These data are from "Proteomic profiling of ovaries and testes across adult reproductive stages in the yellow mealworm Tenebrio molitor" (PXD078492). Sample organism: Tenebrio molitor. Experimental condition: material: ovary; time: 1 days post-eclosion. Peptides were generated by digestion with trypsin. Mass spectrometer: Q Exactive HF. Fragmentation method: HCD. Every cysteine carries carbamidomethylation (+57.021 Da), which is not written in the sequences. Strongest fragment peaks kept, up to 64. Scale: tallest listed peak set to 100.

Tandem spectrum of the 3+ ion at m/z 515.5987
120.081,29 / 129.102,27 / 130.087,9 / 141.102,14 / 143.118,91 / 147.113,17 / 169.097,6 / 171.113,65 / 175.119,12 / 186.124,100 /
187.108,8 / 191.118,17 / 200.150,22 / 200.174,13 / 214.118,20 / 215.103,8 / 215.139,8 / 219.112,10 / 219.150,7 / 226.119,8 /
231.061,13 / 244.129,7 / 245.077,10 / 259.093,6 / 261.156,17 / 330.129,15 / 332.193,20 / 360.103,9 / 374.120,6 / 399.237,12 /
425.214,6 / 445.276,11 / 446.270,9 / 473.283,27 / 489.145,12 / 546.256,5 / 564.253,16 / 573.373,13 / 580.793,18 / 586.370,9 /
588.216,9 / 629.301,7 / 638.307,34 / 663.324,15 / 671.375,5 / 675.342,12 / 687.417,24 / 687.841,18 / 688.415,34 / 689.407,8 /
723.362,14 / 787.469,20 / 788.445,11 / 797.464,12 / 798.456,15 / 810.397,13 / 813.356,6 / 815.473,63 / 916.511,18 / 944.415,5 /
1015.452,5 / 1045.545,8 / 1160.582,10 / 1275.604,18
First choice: VAVDDEEVDKIANK
Reliability: 0.99
Could also be: none
Formula: C65H109N17O26; Precursor error: +0.8 ppm; Share of listed intensity explained: 44%; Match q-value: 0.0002; Measured neutral mass: 1543.774 Da
Interpreted peaks: 143.118 = a2, 171.113 = b2, 638.307 = y11^2+, 129.102 = y1-H2O, 787.469 = y7, 332.193 = y3, 687.841 = y12^2+, 580.793 = y10^2+, 916.511 = y8, 1275.604 = y11, 147.113 = y1, 261.156 = y2, 330.129 = internal VDD, 723.362 = y13^2+, 573.373 = y5, 489.145 = internal DDEE, 445.276 = y4, 1160.582 = y10, 130.087 = y1-NH3, 360.103 = internal DDE, 1045.545 = y9, 244.129 = y2-NH3, 629.301 = y11-H2O^2+, 374.120 = internal DEE, 671.375 = y6-NH3